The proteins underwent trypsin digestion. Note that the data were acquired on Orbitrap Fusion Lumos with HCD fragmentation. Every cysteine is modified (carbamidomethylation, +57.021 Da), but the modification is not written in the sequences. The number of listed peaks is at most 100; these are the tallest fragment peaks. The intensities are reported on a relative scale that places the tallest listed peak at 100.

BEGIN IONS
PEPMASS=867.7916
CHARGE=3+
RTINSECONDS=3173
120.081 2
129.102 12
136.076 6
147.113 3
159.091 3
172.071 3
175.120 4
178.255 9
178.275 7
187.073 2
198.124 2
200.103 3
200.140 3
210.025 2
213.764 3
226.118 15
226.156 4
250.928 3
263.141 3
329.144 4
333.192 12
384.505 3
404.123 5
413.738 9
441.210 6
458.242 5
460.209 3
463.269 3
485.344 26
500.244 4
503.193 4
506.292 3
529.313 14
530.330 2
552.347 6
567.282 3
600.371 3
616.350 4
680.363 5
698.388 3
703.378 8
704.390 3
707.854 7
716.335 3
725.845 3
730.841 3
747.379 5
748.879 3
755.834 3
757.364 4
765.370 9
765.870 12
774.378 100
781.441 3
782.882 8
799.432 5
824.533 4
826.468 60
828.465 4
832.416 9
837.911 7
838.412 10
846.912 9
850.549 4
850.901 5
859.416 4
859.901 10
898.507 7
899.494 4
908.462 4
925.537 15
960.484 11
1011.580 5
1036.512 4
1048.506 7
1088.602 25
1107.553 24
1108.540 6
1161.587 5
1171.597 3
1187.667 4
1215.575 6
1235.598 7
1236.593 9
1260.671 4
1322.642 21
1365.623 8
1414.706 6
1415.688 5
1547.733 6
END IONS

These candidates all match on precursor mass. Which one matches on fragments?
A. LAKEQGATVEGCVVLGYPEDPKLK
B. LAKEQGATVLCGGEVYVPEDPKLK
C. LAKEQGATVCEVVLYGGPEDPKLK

It's B: LAKEQGATVLCGGEVYVPEDPKLK. Compare the matched b and y ions: 10 for A, 17 for B and 10 for C.

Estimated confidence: 0.99
Annotation: y1-H2O+ at 129.102; imm Y at 136.076; y1+ at 147.113; internal-CGGE at 404.123; y7++ at 413.738; y8++ at 463.269; y4+ at 485.344; b10++ at 506.292; internal-PEDPK at 567.282; y5+ at 600.371; b7-H2O+ at 680.363; b7+ at 698.388; b14++ at 707.854; b15-NH3++ at 748.879; b8+ at 799.432; y7+ at 826.468; b9+ at 898.507; y8+ at 925.537; b10+ at 1011.580; y9+ at 1088.602; b21++ at 1107.553; y10+ at 1187.667; b14+ at 1414.706